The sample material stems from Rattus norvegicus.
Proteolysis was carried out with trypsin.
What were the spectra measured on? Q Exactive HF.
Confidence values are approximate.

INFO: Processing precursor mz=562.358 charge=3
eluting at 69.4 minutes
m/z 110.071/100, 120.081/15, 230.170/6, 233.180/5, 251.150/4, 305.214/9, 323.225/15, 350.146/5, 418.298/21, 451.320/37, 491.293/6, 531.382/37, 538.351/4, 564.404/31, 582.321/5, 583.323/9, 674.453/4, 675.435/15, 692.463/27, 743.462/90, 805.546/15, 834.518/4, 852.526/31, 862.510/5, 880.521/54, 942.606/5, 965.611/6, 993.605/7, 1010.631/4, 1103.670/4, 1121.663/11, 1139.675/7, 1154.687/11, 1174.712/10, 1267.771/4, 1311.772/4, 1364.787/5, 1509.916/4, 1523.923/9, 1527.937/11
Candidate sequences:
* (+304.21)-LLPDHLQLK(+304.21) (0.99)
Molecular formula: C66[13C]14H135N15[15N]4O19
Monoisotopic mass: 1684.0533 Da
Bonds covered: 7 of 8
From protein: Homocysteine-responsive endoplasmic reticulum-resident ubiquitin-like domain member 2 protein (Herpud2, Q66HH4)
Position in protein: 62-70
Taxon: Rattus norvegicus
Neutral mass: 1684.052 Da
Residues whose order the peaks leave open: P3-D4
Ion assignments:
- 110.071: imm H
- 251.150: internal HL
- 305.214: tag ion
- 350.146: internal PDH
- 418.298: b1
- 451.320: y1
- 531.382: b2
- 564.404: y2
- 674.453: y3-H2O
- 675.435: y3-NH3
- 692.463: y3
- 743.462: b4
- 805.546: y4
- 852.526: a5
- 862.510: b5-H2O
- 880.521: b5
- 942.606: y5
- 965.611: a6
- 993.605: b6
- 1121.663: b7
- 1154.687: y7
- 1267.771: y8